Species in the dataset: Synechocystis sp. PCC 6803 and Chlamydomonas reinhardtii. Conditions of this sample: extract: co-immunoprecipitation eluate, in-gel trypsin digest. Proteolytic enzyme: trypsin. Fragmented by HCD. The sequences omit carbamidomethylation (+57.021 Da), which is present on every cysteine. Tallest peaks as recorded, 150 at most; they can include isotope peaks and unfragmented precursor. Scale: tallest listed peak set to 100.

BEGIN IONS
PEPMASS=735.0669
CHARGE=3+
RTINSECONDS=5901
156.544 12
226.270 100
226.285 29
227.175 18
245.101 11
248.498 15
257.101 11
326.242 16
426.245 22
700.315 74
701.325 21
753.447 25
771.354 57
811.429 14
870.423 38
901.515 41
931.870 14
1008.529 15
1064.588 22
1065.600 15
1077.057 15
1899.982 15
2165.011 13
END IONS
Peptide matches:
1. LLVLGGEAPVDVAVVAGGCPPGR	90%
PTMs: only the fixed ones
Monoisotopic mass: 2202.1831 Da
Precursor mass error: -1.9 ppm
Bonds covered: 8 of 22
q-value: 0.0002
Residues the ladder does not order: L4-A8, P9-D11, V12-V14, G17-C19, P20-R23
Annotated peaks:
* 227.175 = b2
* 326.242 = b3
* 426.245 = y4
* 700.315 = y7
* 753.447 = b8
* 771.354 = y8
* 870.423 = y9
* 1064.588 = b11
* 1065.600 = b11 isotope